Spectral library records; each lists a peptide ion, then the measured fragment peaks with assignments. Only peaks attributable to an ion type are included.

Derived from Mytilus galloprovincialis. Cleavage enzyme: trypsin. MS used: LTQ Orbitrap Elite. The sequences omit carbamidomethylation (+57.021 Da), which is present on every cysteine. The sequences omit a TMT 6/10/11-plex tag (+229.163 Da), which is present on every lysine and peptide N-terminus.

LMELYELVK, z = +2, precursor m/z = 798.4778
230.170, 999 <tag ion>
315.258, 265 <a_1>
343.253, 198 <b_1>
376.276, 391 <y_1>
475.345, 127 <y_2>
575.339, 139 <a_3>
588.427, 168 <y_3>
603.337, 473 <b_3>
716.416, 456 <b_4>
717.467, 179 <y_4>
851.488, 198 <a_5>
879.474, 202 <b_5>
880.533, 203 <y_5>
1008.524, 723 <b_6>
1121.607, 313 <b_7>
Estimated confidence: 0.99